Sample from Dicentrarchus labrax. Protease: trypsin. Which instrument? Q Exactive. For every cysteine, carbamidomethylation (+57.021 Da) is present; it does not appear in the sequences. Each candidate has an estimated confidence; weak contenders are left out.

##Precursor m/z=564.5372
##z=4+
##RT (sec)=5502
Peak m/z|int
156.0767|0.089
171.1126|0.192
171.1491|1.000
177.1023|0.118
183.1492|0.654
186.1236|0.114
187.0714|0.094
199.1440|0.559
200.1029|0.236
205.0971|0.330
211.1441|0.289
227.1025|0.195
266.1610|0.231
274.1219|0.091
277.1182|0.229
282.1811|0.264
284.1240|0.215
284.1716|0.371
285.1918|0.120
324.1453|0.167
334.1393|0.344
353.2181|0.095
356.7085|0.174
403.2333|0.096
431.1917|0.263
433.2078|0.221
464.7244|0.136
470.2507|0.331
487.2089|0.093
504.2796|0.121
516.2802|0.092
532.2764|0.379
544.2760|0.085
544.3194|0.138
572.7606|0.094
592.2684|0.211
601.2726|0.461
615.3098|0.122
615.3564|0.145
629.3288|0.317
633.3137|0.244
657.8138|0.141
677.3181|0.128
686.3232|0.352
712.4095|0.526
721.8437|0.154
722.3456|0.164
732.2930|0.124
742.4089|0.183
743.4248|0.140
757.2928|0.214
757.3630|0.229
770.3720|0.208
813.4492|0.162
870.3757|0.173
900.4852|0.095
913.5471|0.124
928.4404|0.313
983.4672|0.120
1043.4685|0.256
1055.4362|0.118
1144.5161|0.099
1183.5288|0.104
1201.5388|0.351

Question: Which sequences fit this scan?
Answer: VVFGEPIAAGLGTDGTHYWHK (99%)

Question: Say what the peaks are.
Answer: y2 284.1716, y3 470.2507, y4 633.3137, y5 770.3720, y7 928.4404, y7^2+ 464.7244, y8 1043.4685, y9 1144.5161, y9^2+ 572.7606, y10 1201.5388, y10^2+ 601.2726, y11^2+ 657.8138, y12^2+ 686.3232, y13^2+ 721.8437, y14^2+ 757.3630, b2 199.1440, b4 403.2333, b5 532.2764, b6 629.3288, b7 742.4089, b8 813.4492, y2-H2O 266.1610, y10-H2O 1183.5288, y10-H2O^2+ 592.2684, y12-H2O^2+ 677.3181, a2 171.1491, a5 504.2796, int GL 171.1126, int FG-CO 177.1023, int PI-CO 183.1492, int GE 187.0714, int AAG 200.1029, int FG 205.0971, int PI 211.1441, int EP 227.1025, int PIA 282.1811, int GEP 284.1240, int WH 324.1453, int FGE 334.1393, int PIAA 353.2181, int FGEP 431.1917, int VFGE 433.2078, int HYW 487.2089, y13^2+ M+1 722.3456

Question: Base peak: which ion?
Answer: Peak at m/z 171.1491, assigned a2: the first 2 residues (VV), charge 1+, minus CO.

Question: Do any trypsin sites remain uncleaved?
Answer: None.

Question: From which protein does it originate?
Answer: Dihydropyrimidinase (A0A8C4F8V0), residues 263 to 283 (other genes whose proteins hold it: 1).